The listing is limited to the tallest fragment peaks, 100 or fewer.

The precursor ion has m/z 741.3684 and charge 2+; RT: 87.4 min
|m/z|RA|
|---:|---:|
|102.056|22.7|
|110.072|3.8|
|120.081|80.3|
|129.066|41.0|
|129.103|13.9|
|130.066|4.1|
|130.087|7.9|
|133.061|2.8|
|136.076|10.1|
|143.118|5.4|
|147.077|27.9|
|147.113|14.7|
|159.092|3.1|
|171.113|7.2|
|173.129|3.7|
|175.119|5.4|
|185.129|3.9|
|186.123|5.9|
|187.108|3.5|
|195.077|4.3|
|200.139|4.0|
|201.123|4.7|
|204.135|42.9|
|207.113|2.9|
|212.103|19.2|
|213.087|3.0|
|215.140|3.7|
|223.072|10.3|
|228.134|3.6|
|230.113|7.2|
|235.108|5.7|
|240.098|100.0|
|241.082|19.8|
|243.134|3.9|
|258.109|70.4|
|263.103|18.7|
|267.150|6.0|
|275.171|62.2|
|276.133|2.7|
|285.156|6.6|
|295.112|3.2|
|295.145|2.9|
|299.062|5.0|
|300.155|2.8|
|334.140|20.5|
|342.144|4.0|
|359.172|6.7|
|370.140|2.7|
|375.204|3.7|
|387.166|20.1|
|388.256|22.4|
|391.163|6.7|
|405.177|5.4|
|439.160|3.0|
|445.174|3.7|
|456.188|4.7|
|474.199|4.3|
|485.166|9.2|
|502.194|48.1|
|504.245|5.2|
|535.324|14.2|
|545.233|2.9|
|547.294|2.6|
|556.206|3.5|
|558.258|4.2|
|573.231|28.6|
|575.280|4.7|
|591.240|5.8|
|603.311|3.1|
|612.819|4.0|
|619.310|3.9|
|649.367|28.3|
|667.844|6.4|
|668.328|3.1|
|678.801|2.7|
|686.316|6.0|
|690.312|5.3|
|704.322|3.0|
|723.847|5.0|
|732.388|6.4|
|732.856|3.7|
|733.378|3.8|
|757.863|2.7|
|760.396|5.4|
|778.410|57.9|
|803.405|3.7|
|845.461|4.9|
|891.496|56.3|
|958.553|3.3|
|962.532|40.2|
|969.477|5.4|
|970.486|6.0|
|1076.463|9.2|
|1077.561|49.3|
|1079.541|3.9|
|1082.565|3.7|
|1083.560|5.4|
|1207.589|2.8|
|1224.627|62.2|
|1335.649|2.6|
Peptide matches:
- EQFDALENFIAGK [0.99]
Theoretical neutral mass: 1480.7198 Da
Share of listed intensity explained: 79%
Bonds covered: 11 of 12
Protein match: Glutathione S-transferase (WBGene00094744, A0A2A6BUC9)
Species: Pristionchus pacificus
Assigned peaks: 102.056 a1, 120.081 imm. F, 129.066 int(AG), 129.103 y1-H2O, 130.087 y1-NH3, 147.113 y1, 185.129 int(AL), 186.123 y2-H2O, 187.108 y2-NH3, 204.135 y2, 215.140 int(LE-CO), 230.113 a2, 235.108 int(FD-CO), 240.098 b2-H2O, 241.082 b2-NH3, 243.134 int(LE), 258.109 b2, 263.103 int(FD), 275.171 y3, 276.133 int(QF), 300.155 int(DAL), 334.140 int(FDA), 375.204 int(NFI), 387.166 b3-H2O, 388.256 y4, 391.163 int(QFD), 405.177 b3, 502.194 b4-H2O, 504.245 int(LENF), 535.324 y5, 573.231 b5-H2O, 591.240 b5, 612.819 y11^2, 649.367 y6, 667.844 y12-H2O^2, 668.328 y12-NH3^2, 686.316 b6-H2O, 704.322 b6, 732.856 prec-NH3^2, 760.396 y7-H2O, 778.410 y7, 891.496 y8, 962.532 y9, 1076.463 b9-H2O, 1077.561 y10, 1207.589 y11-NH3, 1224.627 y11, 1335.649 y12-NH3

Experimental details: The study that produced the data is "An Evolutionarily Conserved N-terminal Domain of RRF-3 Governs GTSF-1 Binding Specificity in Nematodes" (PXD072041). Species listed for the study: Caenorhabditis briggsae and Pristionchus pacificus. The study tests whether the nematode GTSF-1 binds the RNA-dependent RNA polymerase RRF-3, rather than PIWI, across nematode species, and maps the binding domain. Immunoprecipitation with mass spectrometry of GTSF-1 from gravid adult lysates of C. briggsae and P. pacificus was compared with rabbit IgG control pull-downs or gtsf-1 deletion animals, with 4 biological replicates. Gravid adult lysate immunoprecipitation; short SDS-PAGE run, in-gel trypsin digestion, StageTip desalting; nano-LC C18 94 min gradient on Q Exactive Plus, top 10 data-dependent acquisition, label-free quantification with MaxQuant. The proteins had been digested by trypsin. Instrument and fragmentation method: Q Exactive Plus, HCD.